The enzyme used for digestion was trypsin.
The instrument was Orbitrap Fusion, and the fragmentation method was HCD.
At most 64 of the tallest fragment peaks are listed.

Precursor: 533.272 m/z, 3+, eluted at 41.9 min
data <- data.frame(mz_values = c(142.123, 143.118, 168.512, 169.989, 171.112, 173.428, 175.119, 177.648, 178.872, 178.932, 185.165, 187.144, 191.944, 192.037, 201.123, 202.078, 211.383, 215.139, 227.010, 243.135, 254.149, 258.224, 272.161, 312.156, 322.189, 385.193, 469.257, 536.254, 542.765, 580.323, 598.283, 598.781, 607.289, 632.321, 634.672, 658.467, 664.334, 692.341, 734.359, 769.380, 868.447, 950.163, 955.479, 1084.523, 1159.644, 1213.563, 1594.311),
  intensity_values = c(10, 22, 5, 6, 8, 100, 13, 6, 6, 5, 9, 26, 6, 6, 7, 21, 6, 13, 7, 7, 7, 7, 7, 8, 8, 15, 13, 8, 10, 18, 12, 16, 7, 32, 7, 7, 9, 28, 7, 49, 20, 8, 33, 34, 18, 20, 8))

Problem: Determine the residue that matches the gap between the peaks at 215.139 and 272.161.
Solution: A gap of 57.022 fits glycine (G), residue mass 57.021.

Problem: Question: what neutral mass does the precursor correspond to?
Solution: 1596.794 Da, the result of (m/z minus 1.00728) times 3.

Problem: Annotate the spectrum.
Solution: [(143.118, "internal-GL-CO"), (171.112, "internal-GL"), (175.119, "y1"), (187.144, "a2"), (215.139, "b2"), (243.135, "internal-LE"), (254.149, "b3-H2O"), (272.161, "b3"), (322.189, "y2"), (385.193, "y5++"), (469.257, "y3"), (542.765, "y8++"), (598.283, "y9-H2O++"), (598.781, "y9-H2O++ isotope"), (607.289, "y9++"), (632.321, "y4"), (692.341, "y11++"), (769.380, "y5"), (868.447, "y6"), (955.479, "y7"), (1084.523, "y8"), (1213.563, "y9")]

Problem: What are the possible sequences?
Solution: {"ITGLEESVHYFFR": 0.99}

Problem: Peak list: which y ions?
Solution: y1, y2, y3, y4, y5, y6, y7, y8, y9 and y11.